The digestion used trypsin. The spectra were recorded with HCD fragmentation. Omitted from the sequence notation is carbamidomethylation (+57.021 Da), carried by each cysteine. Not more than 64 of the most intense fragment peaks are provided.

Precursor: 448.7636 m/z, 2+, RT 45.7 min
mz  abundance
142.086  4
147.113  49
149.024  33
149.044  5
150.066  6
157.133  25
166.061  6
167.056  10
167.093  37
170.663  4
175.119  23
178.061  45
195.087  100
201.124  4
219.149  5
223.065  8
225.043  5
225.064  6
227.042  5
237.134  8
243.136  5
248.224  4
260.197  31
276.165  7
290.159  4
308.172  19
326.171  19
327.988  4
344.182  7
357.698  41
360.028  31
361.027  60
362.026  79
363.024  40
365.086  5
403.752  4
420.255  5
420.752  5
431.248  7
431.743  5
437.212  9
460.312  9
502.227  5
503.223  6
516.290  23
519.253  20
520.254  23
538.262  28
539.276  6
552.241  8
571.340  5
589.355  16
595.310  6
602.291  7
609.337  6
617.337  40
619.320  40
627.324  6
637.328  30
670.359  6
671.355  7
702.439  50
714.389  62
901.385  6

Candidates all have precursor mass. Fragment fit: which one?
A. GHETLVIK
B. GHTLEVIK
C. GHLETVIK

C = GHLETVIK. Matched ions (b and y): 7 for A, 7 for B and 11 for C.

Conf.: 99%
Explained peaks:
y1	147.113
a2	167.093
b2	195.087
y2	260.197
b3-H2O	290.159
b3	308.172
int LET-H2O	326.171
int LET	344.182
y7^2	420.255
b4	437.212
y4	460.312
b5-H2O	520.254
b5	538.262
y5-H2O	571.340
y5	589.355
a6	609.337
b6-H2O	619.320
b6	637.328
y6	702.439